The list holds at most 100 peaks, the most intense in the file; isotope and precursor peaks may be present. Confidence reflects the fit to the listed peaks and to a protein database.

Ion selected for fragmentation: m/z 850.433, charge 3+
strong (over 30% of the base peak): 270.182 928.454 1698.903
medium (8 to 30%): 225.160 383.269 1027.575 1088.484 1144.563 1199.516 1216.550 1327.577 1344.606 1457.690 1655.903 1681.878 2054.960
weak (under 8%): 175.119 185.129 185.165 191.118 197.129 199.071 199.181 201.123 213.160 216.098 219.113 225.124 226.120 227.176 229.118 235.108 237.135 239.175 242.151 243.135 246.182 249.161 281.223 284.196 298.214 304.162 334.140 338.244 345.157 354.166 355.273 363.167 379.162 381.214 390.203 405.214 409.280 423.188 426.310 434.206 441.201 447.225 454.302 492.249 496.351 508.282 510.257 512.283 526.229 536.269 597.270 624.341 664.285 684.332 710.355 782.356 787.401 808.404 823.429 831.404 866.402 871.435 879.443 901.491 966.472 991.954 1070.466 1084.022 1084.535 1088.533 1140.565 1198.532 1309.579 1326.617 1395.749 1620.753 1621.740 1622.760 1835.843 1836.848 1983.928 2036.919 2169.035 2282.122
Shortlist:
1) GLVLIAFSQYLQQC[Carbamidomethyl]PFD[Carbamidomethyl]EHVK - 0.50
2) GLVLIAFSQYLQQC[Carbamidomethyl]PFDEH[Carbamidomethyl]VK - 0.35
3) GLVLIAFSQYLQQC[Carbamidomethyl]PFDE[Carbamidomethyl]HVK - 0.05
Positional isomers that this scan does not fully resolve.
From protein: Albumin (ALB, P02769); Organism: Bos taurus; Measured neutral mass: 2548.277 Da
Fragment annotation (best match):
270.182 b3
928.454 y7
1088.484 y8
1457.690 y11
383.269 b4
1344.606 y10
1327.577 y10-17
1199.516 y9-17
1216.550 y9
199.181 LI-28 internal
355.273 a4
1620.753 y12
1835.843 y14
213.160 LV internal
185.165 LV-28 internal
1070.466 y8-18
379.162 SQY internal
227.176 LI internal
684.332 y5
216.098 SQ internal
991.954 y15(2+)
1084.022 y17(2+)
512.283 y4
1198.532 y9-18
866.402 y13-17(2+)
242.151 LQ internal
363.167 FSQ internal
246.182 y2
492.249 SQYL internal
1140.565 y18(2+)
219.113 AF internal
2036.919 y16-17
496.351 b5
191.118 AF-28 internal
345.157 FSQ-18 internal
405.214 QYL internal
237.135 HV internal
298.214 LIA internal
831.404 y6
526.229 FSQY internal
185.129 IA internal
434.206 AFSQ internal
235.108 FS internal
1836.848 y14 13C

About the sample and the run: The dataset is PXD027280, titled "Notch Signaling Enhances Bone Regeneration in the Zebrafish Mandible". The sample under study is from Danio rerio. Conditions of this sample: material: regenerating mandible tissue. Digestion was done with trypsin. MS used: Q Exactive HF. These are deconvoluted peaks, so an ion of higher charge, the precursor included, can appear at its 1+ m/z.